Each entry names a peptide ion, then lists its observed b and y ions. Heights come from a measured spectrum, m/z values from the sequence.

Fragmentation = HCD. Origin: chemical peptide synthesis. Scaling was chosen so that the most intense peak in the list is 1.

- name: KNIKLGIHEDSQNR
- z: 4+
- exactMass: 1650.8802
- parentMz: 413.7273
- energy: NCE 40
m/z & rel_int & label \\
1055.486 & 0.060 & y9+ \\
885.381 & 0.280 & y7+ \\
748.322 & 0.800 & y6+ \\
648.836 & 0.100 & y11++ \\
619.279 & 0.740 & y5+ \\
584.789 & 0.100 & y10++ \\
528.247 & 0.160 & y9++ \\
504.252 & 1.000 & y4+ \\
484.324 & 0.080 & b4+ \\
452.790 & 0.060 & b8++ \\
443.194 & 0.860 & y7++ \\
417.220 & 0.300 & y3+ \\
356.229 & 0.220 & b3+ \\
289.162 & 0.560 & y2+ \\
243.145 & 0.180 & b2+ \\
175.119 & 0.560 & y1+ \\

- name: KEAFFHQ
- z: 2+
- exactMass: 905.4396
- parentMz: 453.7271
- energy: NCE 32
m/z & rel_int & label \\
778.352 & 0.556 & y6+ \\
649.309 & 0.667 & y5+ \\
623.319 & 0.211 & b5+ \\
578.272 & 0.222 & y4+ \\
476.250 & 0.067 & b4+ \\
431.204 & 0.300 & y3+ \\
380.692 & 0.111 & b6++ \\
329.182 & 0.078 & b3+ \\
284.135 & 1.000 & y2+ \\
258.145 & 0.089 & b2+ \\
147.076 & 0.611 & y1+ \\

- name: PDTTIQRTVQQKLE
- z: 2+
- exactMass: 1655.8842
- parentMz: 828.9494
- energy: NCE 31
m/z & rel_int & label \\
1396.754 & 0.040 & b12+ \\
1268.659 & 0.290 & b11+ \\
1242.716 & 0.050 & y10+ \\
1140.601 & 0.410 & b10+ \\
1129.632 & 0.140 & y9+ \\
1012.542 & 0.290 & b9+ \\
1001.574 & 0.060 & y8+ \\
913.474 & 0.050 & b8+ \\
812.426 & 0.100 & b7+ \\
780.423 & 0.030 & y13++ \\
755.423 & 1.000 & b13++ \\
722.910 & 0.200 & y12++ \\
698.881 & 0.520 & b12++ \\
656.325 & 0.030 & b6+ \\
645.357 & 0.040 & y5+ \\
634.833 & 0.220 & b11++ \\
570.804 & 0.110 & b10++ \\
528.266 & 0.050 & b5+ \\
517.298 & 0.070 & y4+ \\
457.241 & 0.040 & b8++ \\
415.182 & 0.110 & b4+ \\
389.239 & 0.290 & y3+ \\
314.135 & 0.140 & b3+ \\
261.145 & 0.070 & y2+ \\
213.087 & 0.170 & b2+ \\
148.060 & 0.080 & y1+ \\

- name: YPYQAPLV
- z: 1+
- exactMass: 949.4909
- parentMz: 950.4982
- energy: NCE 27
m/z & rel_int & label \\
833.419 & 0.160 & b7+ \\
787.435 & 0.060 & y7+ \\
623.282 & 1.000 & b5+ \\
552.245 & 0.400 & b4+ \\
424.187 & 0.090 & b3+ \\
399.260 & 0.110 & y4+ \\
328.223 & 0.330 & y3+ \\
261.123 & 0.180 & b2+ \\

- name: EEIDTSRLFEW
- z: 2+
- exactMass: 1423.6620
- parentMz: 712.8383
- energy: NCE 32
m/z & rel_int & label \\
1295.627 & 0.020 & y10+ \\
1220.579 & 0.250 & b10+ \\
1166.584 & 0.510 & y9+ \\
1091.537 & 0.210 & b9+ \\
1053.500 & 1.000 & y8+ \\
944.468 & 0.120 & b8+ \\
938.473 & 0.560 & y7+ \\
837.425 & 0.300 & y6+ \\
831.384 & 0.150 & b7+ \\
750.393 & 0.110 & y5+ \\
487.203 & 0.020 & b4+ \\
481.208 & 0.020 & y3+ \\
472.738 & 0.020 & b8++ \\
416.196 & 0.020 & b7++ \\
372.177 & 0.030 & b3+ \\
334.140 & 0.060 & y2+ \\
259.092 & 0.780 & b2+ \\
205.097 & 0.520 & y1+ \\

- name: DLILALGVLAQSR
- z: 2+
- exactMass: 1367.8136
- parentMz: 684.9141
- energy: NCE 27
m/z & rel_int & label \\
1140.710 & 0.030 & y11+ \\
1027.626 & 0.360 & y10+ \\
914.542 & 0.460 & y9+ \\
908.582 & 0.040 & b9+ \\
843.505 & 0.530 & y8+ \\
795.497 & 0.110 & b8+ \\
730.421 & 1.000 & y7+ \\
696.429 & 0.110 & b7+ \\
673.399 & 0.170 & y6+ \\
639.408 & 0.120 & b6+ \\
574.331 & 0.240 & y5+ \\
570.859 & 0.020 & y11++ \\
526.324 & 0.410 & b5+ \\
514.317 & 0.030 & y10++ \\
461.247 & 0.280 & y4+ \\
455.286 & 0.180 & b4+ \\
390.210 & 0.130 & y3+ \\
342.202 & 0.410 & b3+ \\
262.151 & 0.060 & y2+ \\
229.118 & 0.250 & b2+ \\
175.119 & 0.020 & y1+ \\